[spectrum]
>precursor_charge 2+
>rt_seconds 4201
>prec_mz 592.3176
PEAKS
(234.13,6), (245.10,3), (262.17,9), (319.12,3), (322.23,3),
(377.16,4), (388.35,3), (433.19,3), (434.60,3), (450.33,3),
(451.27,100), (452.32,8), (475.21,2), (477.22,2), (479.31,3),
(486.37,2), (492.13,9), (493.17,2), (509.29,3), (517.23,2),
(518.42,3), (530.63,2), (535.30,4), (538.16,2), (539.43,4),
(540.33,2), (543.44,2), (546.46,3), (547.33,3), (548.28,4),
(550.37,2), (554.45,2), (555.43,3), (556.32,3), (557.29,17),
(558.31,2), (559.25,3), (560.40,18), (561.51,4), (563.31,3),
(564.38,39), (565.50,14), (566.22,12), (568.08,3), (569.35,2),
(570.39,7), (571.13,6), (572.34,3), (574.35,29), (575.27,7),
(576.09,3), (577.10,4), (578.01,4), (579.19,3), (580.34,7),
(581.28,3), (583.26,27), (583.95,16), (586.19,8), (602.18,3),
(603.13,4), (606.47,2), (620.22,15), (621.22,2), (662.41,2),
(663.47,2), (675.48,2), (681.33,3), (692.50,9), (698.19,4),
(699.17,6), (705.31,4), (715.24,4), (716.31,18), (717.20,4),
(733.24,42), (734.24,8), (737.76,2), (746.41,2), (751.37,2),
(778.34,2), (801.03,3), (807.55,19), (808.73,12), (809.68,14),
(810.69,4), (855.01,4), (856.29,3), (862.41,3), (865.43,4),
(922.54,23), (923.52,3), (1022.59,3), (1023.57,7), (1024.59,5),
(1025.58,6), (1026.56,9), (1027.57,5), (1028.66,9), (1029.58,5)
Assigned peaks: a2 234.13; b2-NH3 245.10; b2 262.17; b3 377.16; y1 451.27; y1 M+1 452.32; b4-NH3 475.21; b4 492.13; b4 M+1 493.17; y2 564.38; y2 M+1 565.50; precursor-H2O++ 583.26; b5-H2O 602.18; b5 620.22; b5 M+1 621.22; y3 692.50; b6-H2O 715.24; b6-NH3 716.31; b6-NH3 M+1 717.20; b6 733.24; b6 M+1 734.24; y4 807.55; y4 M+1 808.73; y5 922.54; y5 M+1 923.52
Suggested sequence: NFDDQLK(tmtpro)
Confidence: almost certain
Modifications: a TMTpro tag on K7 | Formula: C46[13C]7H83N11[15N]2O17 | Precursor error: +0.1 ppm | Cleavages seen: 5 of 6 | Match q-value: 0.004 | Source protein: Rho GTPase-activating protein 35 (ARHGAP35, Q9NRY4) | Location: 173-179 | Observed mass: 1182.621 Da | Order not shown by the fragments: N1-F2

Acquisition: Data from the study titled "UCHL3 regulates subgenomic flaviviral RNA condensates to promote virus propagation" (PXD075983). The sample was sourced from Homo sapiens. The study asks which host proteins associate with Zika virus subgenomic flaviviral RNA (sfRNA) during infection. HEK293 cells expressing a BoxB-tagged sfRNA or a control RNA motif together with the BASU biotin ligase were infected with Zika virus or mock-infected, and biotinylated proteins were captured on streptavidin and quantified by isobaric-labelled LC-MS/MS. Conditions of this sample: strain: HEK293; material: streptavidin pulldown of cell lysate; extract: biotinylated proteins (BASU proximity labelling, streptavidin enrichment); mixed conditions: ZIKV sfRNA-BoxB or control RNA motif, Zika virus or mock infection. Protease used: trypsin. Spectra from Q Exactive HF, fragmentation method CID. Fragment m/z values are accurate only to about 0.5.